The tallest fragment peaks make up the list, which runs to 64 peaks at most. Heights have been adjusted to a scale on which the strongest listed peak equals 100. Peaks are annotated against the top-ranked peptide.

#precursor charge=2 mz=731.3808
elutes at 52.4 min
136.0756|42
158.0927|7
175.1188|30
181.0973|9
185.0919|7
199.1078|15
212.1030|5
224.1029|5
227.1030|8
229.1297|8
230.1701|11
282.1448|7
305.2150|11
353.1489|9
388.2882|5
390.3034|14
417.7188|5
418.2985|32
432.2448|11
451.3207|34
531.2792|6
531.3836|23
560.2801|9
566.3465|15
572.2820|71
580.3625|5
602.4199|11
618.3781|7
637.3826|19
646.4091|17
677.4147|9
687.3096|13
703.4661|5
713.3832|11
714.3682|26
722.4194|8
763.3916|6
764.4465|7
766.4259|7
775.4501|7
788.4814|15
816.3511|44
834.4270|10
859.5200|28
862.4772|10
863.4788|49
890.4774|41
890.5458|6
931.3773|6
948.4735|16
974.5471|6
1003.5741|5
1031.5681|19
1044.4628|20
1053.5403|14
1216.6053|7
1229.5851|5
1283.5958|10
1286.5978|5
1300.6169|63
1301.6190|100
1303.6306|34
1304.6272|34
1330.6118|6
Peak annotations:
- imm. Y, 136.0756
- y1-NH3+, 158.0927
- y1+, 175.1188
- y2-NH3+, 229.1297
- intact tag, 305.2150
- a1+, 390.3034
- b1+, 418.2985
- b2+, 531.3836
- y4+, 572.2820
- b3+, 646.4091
- y5+, 687.3096
- b4+, 775.4501
- y6+, 816.3511
- a5+, 862.4772
- b5+, 890.4774
- y7+, 931.3773
- y8+, 1044.4628
- b6+, 1053.5403
- b7+, 1216.6053
Candidate: [TMTpro]-LIDEDYYAR [high, 99%]
Molecular formula: C60[13C]7H101N13[15N]2O21
Calculated mass: 1460.7472 Da
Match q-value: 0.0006
Peptide ends: one end was not made by the enzyme
Residues whose order the peaks leave open: none

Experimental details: Organism(s): Mus musculus. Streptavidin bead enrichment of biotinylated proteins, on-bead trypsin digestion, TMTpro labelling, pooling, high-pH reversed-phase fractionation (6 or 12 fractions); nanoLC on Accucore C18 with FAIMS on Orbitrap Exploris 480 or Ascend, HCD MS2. The protease here was trypsin. The method of fragmentation was HCD.